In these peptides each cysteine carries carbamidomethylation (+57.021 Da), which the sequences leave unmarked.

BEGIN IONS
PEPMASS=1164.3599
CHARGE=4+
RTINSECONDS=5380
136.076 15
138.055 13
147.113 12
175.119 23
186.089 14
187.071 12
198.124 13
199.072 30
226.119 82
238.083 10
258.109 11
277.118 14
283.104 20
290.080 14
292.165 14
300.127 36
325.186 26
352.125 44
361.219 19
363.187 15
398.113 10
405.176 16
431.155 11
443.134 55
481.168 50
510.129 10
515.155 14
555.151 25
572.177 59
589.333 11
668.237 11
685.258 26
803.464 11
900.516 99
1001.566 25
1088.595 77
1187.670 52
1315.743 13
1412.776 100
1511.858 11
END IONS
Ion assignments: 136.076 (imm(Y)), 175.119 (y1), 186.089 (internal NA), 187.071 (internal GE), 198.124 (internal PQ-CO), 226.119 (internal PQ), 258.109 (internal EQ), 277.118 (internal FE), 290.080 (internal CE), 292.165 (internal YK), 325.186 (internal VPQ), 361.219 (y3), 405.176 (internal FEQ), 589.333 (y5), 803.464 (y7), 900.516 (y8), 1001.566 (y9), 1088.595 (y10), 1187.670 (y11), 1412.776 (y13), 1511.858 (y14)
Putative peptide: (ac)-QNCELFEQLGEYKFQNALLVRYTKKVPQVSTPTLVEVSR (fairly confident)
Modified residues: acetylation on the N-terminus
Chemical formula: C209H333N55O63S
Mass error: -3.4 ppm
Explained intensity: 59%
Bonds covered: 10 of 38
From protein: Albumin (ALB, P02768)
Neutral mass: 4653.410 Da

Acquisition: Sample organism: Homo sapiens. Recorded for this sample: material: aqueous humor; method: label-free shotgun LC-MS/MS, Q Exactive. The digesting enzyme was trypsin. Fragmented using HCD.